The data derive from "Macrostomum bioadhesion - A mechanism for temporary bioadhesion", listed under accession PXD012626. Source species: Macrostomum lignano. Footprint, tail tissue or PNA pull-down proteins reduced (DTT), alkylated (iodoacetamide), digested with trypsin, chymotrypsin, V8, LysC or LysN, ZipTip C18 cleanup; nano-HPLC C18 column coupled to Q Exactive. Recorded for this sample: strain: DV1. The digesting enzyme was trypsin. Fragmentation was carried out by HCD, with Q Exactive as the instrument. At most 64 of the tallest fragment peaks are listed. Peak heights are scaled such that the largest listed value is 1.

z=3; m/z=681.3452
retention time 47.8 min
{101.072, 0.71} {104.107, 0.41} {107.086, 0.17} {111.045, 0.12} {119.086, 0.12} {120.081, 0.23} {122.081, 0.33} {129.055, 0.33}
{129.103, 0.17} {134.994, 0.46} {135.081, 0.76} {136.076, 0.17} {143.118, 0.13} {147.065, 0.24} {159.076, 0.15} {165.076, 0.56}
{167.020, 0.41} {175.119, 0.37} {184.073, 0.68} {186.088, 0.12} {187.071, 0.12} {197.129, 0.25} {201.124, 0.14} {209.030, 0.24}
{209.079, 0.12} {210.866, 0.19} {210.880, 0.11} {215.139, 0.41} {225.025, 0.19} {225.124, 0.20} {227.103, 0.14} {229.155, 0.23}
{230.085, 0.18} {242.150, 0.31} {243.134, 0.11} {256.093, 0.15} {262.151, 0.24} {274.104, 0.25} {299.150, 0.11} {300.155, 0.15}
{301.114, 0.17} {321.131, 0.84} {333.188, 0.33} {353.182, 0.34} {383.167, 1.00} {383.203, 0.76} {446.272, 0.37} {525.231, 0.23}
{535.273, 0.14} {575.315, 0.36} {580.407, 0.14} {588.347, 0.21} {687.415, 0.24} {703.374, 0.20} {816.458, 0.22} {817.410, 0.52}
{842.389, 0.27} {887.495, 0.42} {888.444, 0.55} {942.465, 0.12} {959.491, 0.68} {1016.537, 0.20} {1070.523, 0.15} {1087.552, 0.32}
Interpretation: ELQGDIDALQAANQELASR
Estimated confidence: high, 99%
Close rivals: none close
Modified residues: none
Chemical formula: C84H140N26O33
Calculated mass: 2041.0076 Da
Precursor error: +3.0 ppm
Explained intensity: 33%
Cleavages seen: 11 of 18
Order taken from the database: E1-L2, Q3-A8
Fragment assignments: 101.072 [Imm-Q], 175.119 [y1], 215.139 [a2], 225.124 [b2-H2O], 243.134 [b2], 262.151 [y2], 300.155 [internal IDA], 301.114 [internal QGD], 333.188 [y3], 353.182 [b3-H2O], 446.272 [y4], 525.231 [b5-H2O], 535.273 [y10-H2O++], 575.315 [y5], 703.374 [y6], 817.410 [y7], 842.389 [b8], 942.465 [y9-NH3], 959.491 [y9], 1070.523 [y10-NH3], 1087.552 [y10]